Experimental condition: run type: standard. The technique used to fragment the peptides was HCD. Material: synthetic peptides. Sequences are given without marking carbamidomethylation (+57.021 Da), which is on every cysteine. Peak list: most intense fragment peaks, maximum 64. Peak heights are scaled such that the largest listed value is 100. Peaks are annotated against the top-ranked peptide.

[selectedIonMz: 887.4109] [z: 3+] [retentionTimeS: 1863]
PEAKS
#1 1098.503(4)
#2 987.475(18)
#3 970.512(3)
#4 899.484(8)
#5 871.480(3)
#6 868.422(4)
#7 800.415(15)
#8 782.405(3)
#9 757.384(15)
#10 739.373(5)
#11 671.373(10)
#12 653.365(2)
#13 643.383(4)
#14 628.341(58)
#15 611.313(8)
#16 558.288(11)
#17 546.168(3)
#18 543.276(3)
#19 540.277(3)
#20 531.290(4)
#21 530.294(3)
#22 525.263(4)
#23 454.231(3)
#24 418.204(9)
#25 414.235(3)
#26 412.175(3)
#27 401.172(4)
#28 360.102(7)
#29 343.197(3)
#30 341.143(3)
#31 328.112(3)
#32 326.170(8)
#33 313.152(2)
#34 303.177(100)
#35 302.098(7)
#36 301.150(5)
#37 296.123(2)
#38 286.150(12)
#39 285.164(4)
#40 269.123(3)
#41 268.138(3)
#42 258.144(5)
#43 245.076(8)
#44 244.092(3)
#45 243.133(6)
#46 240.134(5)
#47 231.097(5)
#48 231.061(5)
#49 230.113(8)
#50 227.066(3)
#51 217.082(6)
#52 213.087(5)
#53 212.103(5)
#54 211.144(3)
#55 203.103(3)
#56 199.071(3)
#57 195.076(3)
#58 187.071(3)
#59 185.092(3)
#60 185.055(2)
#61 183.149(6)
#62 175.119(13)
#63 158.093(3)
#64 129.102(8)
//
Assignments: y1 175.119, y2 303.177, y3 418.204, y4 531.290, y5 628.341, y6 757.384, y8 987.475, b2 258.144, b6 558.288, b7 671.373, b8 800.415, b9 899.484, b10 970.512, b11(2+) 543.276, y1-NH3 158.093, y2-H2O 285.164, y2-NH3 286.150, y5-NH3 611.313, y6-H2O 739.373, y7-H2O 868.422, y9-NH3 1098.503, b2-H2O 240.134, b6-H2O 540.277, b7-H2O 653.365, b8-H2O 782.405, a6 530.294, internal PL-CO 183.149, internal AD 187.071, internal DT-H2O 199.071, internal ET-CO 203.103, internal PL 211.144, internal TQ-H2O 212.103, internal ET-H2O 213.087, internal DT 217.082, internal DE-H2O 227.066, internal TQ 230.113, internal DD 231.061, internal ET 231.097, internal LE 243.133, internal DQ 244.092, internal DE 245.076, internal TAGA 301.150, internal ADD 302.098, internal PLD 326.170, internal DDE 360.102, internal PLDQ 454.231
Hits: {"KETAGALEVADDEDTQTEEPLDQR": 0.99}
Mods: none | Elemental formula: C108H174N30O48 | Cleavages seen: 14 of 23 | Measured neutral mass: 2659.211 Da